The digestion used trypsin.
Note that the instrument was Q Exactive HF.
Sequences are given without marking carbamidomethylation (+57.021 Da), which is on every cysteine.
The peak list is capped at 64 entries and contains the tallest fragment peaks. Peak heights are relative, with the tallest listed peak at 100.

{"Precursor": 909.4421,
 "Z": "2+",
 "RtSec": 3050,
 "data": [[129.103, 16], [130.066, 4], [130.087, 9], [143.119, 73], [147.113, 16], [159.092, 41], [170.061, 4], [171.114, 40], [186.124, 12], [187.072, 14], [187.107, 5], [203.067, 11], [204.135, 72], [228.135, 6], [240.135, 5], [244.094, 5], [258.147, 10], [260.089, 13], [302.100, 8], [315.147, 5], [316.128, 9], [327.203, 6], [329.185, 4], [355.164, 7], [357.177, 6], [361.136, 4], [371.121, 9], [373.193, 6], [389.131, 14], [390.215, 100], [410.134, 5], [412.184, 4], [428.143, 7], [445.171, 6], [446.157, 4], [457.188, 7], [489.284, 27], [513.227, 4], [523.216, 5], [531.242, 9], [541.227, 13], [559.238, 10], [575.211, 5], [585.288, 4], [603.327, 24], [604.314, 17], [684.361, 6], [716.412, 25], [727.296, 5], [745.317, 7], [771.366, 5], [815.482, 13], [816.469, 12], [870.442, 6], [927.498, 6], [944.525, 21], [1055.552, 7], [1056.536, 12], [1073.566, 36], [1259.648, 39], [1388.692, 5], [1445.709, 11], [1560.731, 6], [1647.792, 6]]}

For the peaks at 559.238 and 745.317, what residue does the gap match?
A gap of 186.079 fits tryptophan (W), residue mass 186.079.

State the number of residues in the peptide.
16 residues in total.

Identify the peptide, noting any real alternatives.
GLSDGEWQ[Deamidated]Q[Deamidated]VLNVWGK - 95%

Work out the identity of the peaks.
147.11  y1
204.14  y2
390.22  y3
489.28  y4
603.33  y5
716.41  y6
815.48  y7
944.53  y8
1073.57  y9
1259.65  y10
1388.69  y11
1445.71  y12
1560.73  y13
171.11  b2
258.15  b3
559.24  b6
745.32  b7
129.10  y1-H2O
130.09  y1-NH3
186.12  y2-H2O
187.11  y2-NH3
373.19  y3-NH3
927.50  y8-NH3
1056.54  y9-NH3
240.14  b3-H2O
355.16  b4-H2O
412.18  b5-H2O
541.23  b6-H2O
143.12  a2
531.24  a6
187.07  internal GE
203.07  internal SD
228.14  internal LN
260.09  internal SDG
302.10  internal DGE
316.13  internal EW
327.20  internal VLN
389.13  internal SDGE
445.17  internal EWQ[Deamidated]
159.09  W immonium

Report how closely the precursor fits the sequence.
Taking 909.4389 as the calculated m/z, the error equals +3.6 ppm.

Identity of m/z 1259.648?
m/z 1259.648: y10, the last 10 residues (WQQVLNVWGK), charge 1+.

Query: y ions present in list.
y1, y2, y3, y4, y5, y6, y7, y8, y9, y10, y11, y12 and y13.

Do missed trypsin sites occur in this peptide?
No missed sites.